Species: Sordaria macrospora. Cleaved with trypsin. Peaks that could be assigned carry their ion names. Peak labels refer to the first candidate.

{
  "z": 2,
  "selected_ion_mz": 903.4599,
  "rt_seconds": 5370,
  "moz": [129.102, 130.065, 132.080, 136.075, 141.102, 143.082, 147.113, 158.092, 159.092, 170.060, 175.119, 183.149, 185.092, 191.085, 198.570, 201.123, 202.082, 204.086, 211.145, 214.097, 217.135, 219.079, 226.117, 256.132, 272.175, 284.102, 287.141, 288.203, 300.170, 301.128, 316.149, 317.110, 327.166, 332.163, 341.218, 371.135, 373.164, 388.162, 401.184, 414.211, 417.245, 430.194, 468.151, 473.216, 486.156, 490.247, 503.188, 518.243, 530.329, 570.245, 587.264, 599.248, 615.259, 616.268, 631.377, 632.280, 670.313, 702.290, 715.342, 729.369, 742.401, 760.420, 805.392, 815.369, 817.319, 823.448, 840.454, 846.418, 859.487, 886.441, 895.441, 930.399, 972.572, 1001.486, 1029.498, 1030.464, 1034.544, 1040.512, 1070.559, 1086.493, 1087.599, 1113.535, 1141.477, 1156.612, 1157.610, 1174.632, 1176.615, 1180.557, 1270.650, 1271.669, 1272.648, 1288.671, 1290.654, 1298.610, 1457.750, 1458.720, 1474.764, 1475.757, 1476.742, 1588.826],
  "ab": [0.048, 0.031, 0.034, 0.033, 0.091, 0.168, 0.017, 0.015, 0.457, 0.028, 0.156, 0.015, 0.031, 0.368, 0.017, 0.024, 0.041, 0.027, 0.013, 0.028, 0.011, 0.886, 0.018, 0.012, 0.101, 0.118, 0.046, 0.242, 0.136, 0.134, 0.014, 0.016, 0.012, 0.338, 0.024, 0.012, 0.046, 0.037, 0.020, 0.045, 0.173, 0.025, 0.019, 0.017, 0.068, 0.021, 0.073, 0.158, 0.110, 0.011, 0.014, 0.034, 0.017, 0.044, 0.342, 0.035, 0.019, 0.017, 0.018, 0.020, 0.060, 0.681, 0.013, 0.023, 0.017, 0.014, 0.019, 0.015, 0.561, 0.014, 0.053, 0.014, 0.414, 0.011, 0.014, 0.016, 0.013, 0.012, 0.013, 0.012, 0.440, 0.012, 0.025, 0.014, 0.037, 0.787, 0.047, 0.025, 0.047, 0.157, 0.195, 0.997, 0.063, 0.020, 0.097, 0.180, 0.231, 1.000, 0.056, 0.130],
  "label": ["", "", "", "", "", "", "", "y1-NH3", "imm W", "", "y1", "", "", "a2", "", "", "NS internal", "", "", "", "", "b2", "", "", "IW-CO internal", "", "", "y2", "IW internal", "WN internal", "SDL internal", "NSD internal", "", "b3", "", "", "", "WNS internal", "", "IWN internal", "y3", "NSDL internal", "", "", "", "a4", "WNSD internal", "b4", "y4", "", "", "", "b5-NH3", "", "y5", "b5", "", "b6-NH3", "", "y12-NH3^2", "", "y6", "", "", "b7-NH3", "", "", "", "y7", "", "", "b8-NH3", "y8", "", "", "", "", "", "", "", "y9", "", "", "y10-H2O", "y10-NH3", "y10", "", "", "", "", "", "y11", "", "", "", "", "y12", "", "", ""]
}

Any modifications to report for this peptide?
Negative.

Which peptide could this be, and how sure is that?
- SMIWNSDLVETLELR (prob. 0.99)

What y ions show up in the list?
y1, y2, y3, y4, y5, y6, y7, y8, y9, y10, y11 and y12.

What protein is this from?
Succinate dehydrogenase [ubiquinone] flavoprotein subunit, mitochondrial (SMACR_01605, A0A8S9A099), residues 557 to 571.